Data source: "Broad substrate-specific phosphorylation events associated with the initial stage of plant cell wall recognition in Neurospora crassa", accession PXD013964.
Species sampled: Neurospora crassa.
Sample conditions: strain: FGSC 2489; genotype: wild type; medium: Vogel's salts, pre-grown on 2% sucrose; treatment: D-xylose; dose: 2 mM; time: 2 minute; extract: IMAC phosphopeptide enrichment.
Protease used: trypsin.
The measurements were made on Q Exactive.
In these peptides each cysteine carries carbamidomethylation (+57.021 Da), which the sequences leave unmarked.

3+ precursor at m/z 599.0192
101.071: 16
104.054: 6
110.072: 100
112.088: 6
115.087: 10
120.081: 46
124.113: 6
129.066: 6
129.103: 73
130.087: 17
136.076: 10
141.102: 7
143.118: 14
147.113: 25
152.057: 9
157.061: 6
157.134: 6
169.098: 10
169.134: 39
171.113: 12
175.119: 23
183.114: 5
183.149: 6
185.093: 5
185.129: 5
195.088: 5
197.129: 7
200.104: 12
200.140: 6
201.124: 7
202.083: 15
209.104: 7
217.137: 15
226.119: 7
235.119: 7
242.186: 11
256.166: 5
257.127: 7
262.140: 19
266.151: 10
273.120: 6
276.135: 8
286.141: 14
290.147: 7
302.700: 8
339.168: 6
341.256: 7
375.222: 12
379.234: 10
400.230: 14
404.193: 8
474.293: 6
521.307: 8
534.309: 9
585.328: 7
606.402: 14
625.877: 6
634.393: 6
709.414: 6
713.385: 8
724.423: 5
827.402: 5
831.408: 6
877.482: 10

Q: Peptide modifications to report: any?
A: The answer is no.

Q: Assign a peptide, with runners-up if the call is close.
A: LKVPPALAQFQQVLDK (0.99)

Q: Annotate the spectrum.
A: 101.071 = imm. Q, 120.081 = imm. F, 129.103 = y1-H2O, 130.087 = y1-NH3, 147.113 = y1, 242.186 = b2, 256.166 = int. ALA, 262.140 = y2, 266.151 = int. PPA, 341.256 = b3, 375.222 = y3, 379.234 = int. PPAL, 404.193 = int. QFQ, 474.293 = y4, 585.328 = y5-NH3, 606.402 = b6, 713.385 = y6-NH3, 877.482 = y7

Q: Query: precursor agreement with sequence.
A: Compared with the calculated m/z (599.0207), the error amounts to -2.6 ppm.

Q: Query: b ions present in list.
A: b2, b3 and b6.

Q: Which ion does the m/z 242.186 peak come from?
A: The annotation at m/z 242.186 is b2, which stands for the first 2 residues (LK), charge 1+.

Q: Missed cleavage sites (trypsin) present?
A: Uncut after K2; total 1.